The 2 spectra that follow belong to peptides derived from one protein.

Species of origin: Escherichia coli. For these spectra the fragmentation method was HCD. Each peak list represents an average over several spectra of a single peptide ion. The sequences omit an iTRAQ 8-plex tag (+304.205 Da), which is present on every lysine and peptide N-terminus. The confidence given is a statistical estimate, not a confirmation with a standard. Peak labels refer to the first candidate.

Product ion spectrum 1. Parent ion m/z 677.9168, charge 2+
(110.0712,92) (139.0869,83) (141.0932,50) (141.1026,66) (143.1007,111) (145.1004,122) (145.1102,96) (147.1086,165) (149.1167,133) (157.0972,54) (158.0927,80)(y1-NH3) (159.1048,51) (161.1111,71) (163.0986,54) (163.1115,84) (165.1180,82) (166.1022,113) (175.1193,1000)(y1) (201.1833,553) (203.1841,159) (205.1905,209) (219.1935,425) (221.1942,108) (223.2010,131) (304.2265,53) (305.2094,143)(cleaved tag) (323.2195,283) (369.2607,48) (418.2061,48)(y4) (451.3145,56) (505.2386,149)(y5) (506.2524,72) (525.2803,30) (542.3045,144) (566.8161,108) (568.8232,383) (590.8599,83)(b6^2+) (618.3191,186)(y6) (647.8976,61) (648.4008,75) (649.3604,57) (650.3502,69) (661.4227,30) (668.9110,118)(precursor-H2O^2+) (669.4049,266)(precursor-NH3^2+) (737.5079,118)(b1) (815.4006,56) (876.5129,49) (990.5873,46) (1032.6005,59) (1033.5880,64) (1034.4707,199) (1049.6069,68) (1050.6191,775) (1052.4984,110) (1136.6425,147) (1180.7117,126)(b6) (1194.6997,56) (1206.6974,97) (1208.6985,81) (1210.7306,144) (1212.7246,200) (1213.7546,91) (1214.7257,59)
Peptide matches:
1. KLSAGDR | 99%

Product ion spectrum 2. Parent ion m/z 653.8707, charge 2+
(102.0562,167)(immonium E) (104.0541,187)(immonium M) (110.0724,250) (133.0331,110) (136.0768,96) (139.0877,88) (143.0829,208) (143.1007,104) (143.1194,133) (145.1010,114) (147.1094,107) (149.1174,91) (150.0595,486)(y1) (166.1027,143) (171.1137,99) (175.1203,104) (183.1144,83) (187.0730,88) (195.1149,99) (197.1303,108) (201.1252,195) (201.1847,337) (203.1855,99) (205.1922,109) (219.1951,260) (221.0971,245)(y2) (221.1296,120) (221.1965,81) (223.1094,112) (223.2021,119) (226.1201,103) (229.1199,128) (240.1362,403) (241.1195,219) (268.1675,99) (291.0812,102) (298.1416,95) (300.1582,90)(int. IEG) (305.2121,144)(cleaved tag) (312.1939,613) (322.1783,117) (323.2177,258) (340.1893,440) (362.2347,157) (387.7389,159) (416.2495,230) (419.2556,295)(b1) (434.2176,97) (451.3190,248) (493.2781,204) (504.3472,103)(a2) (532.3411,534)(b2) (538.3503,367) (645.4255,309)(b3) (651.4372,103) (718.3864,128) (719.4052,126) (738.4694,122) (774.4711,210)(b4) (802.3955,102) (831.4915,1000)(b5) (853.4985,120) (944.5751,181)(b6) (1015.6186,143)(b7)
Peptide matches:
1. NLIEGIAAAM | 99%

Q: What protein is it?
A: Mannitol-1-phosphate 5-dehydrogenase (mtlD, P09424).

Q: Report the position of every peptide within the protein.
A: KLSAGDR (300-306), NLIEGIAAAM (323-332).

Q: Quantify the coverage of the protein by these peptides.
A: 17 out of 382 residues (4%).